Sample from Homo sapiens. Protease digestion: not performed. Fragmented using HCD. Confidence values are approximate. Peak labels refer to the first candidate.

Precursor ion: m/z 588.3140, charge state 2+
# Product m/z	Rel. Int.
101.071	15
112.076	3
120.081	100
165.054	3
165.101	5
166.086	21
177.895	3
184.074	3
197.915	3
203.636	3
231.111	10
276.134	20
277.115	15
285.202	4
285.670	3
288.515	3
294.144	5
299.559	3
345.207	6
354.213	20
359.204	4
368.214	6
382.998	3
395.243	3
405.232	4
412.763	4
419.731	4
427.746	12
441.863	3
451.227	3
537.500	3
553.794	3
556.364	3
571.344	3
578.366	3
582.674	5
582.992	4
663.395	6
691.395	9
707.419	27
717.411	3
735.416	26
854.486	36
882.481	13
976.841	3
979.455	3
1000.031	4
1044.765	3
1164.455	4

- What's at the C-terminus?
  Phenylalanine, written F.

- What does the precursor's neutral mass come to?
  1174.613 Da = 2 × (m/z − 1.00728).

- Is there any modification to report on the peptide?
  None to report.

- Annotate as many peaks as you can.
  166.086 y1 +F; 294.144 y2 +Q; 285.202 b2 +KR; 735.416 b6; 368.214 b6^2; 882.481 b7 +F; 276.134 y2-H2O; 277.115 y2-NH3; 285.670 b5-H2O^2; 717.411 b6-H2O; 359.204 b6-H2O^2; 707.419 a6; 854.486 a7; 101.071 immonium Q; 120.081 immonium F

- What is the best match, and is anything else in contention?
  KRTTTFFQF 98%

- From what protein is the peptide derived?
  ATP-dependent RNA helicase DDX18 (DDX18, Q9NVP1), residues 463 to 471.

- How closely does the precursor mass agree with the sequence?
  The expected m/z is 588.3140, making the error 0.0 ppm.

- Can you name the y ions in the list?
  y1 and y2.

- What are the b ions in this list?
  b2, b6 and b7.